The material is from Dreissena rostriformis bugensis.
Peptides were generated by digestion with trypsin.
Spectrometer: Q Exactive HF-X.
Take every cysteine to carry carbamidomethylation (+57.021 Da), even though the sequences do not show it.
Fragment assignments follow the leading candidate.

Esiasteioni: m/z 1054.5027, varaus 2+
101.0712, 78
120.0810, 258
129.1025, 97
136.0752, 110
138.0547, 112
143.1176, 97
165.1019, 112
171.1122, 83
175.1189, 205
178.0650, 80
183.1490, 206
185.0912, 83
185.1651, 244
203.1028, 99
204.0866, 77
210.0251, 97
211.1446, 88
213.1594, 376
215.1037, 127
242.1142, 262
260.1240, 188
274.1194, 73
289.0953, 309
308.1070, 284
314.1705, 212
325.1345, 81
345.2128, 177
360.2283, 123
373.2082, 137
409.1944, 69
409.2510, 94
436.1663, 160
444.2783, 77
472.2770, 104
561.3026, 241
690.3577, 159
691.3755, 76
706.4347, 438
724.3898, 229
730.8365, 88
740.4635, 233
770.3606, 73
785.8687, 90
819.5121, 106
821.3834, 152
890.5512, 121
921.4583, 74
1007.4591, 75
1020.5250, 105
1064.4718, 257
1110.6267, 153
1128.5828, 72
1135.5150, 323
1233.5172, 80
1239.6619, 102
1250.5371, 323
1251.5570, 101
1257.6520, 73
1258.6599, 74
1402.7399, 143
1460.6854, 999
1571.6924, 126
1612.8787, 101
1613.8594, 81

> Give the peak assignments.
mz,ion
175.1189,y1
561.3026,y5
821.3834,y7
1007.4591,y8
1064.4718,y9
1135.5150,y10
1250.5371,y11
1460.6854,y13
730.8365,y13^2+
213.1594,b2
360.2283,b3
1233.5172,y11-NH3
1571.6924,y14-NH3
785.8687,y14-H2O^2+
185.1651,a2
436.1663,int. FCQ
101.0712,imm(Q)
120.0810,imm(F)

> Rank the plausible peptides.
IVFCQPIDAGWMEGTVER
Chance of being right: 99%

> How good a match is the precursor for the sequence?
theoretical_mz=1054.5006; error=+2.0 ppm.

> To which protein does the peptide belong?
Uncharacterized protein (DPMN_075698, A0A9D3YKZ8, Dreissena polymorpha), residues 294 to 311; the same sequence is also encoded elsewhere (other genes: 1).

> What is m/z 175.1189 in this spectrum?
Ion y1 is the peak at m/z 175.1189: the last residue (R), charge 1+.